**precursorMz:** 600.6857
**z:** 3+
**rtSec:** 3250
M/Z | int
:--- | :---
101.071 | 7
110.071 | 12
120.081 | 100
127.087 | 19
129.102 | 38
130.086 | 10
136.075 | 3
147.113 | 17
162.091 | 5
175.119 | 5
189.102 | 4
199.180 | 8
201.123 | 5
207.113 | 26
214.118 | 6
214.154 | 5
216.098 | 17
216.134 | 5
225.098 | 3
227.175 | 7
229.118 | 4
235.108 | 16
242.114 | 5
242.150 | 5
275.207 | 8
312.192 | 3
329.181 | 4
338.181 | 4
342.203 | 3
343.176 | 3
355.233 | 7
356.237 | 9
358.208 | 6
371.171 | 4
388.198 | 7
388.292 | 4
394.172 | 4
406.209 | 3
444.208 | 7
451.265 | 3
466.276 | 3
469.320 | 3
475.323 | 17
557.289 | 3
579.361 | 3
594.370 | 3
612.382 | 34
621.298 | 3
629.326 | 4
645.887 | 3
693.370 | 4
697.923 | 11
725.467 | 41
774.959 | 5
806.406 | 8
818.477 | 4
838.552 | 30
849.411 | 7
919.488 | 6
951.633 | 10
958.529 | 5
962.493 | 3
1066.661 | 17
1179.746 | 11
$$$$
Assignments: 147.11 -> y1 +K; 275.21 -> y2 +K; 388.29 -> y3 +L; 475.32 -> y4 +S; 612.38 -> y5 +H; 725.47 -> y6 +I; 838.55 -> y7 +I; 951.63 -> y8 +I; 1066.66 -> y9 +D; 1179.75 -> y10 +L; 697.92 -> y12²⁺ +SQ; 406.21 -> b3 +[+43.0058]-FSK; 621.30 -> b5 +SQ; 849.41 -> b7 +LD; 962.49 -> b8 +I; 129.10 -> y1-H2O; 130.09 -> y1-NH3; 594.37 -> y5-H2O; 645.89 -> y11-NH3²⁺; 388.20 -> b3-H2O; 199.18 -> int. II-CO; 201.12 -> int. SL; 214.15 -> int. QL-CO; 216.10 -> int. SQ; 216.13 -> int. SK; 225.10 -> int. HS; 227.18 -> int. II; 229.12 -> int. LD; 242.15 -> int. QL; 329.18 -> int. SQL; 338.18 -> int. IHS; 342.20 -> int. LDI; 444.21 -> int. SQLD; 451.27 -> int. IIHS; 466.28 -> int. HSLK; 101.07 -> imm(Q); 110.07 -> imm(H); 120.08 -> imm(F)
Assignment: [+43.0058]-FSKSQLDIIIHSLKK, 98%
Theoretical neutral mass: 1799.0305 Da

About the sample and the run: The sample was obtained from Homo sapiens. Digestion: trypsin. Fragmented by HCD.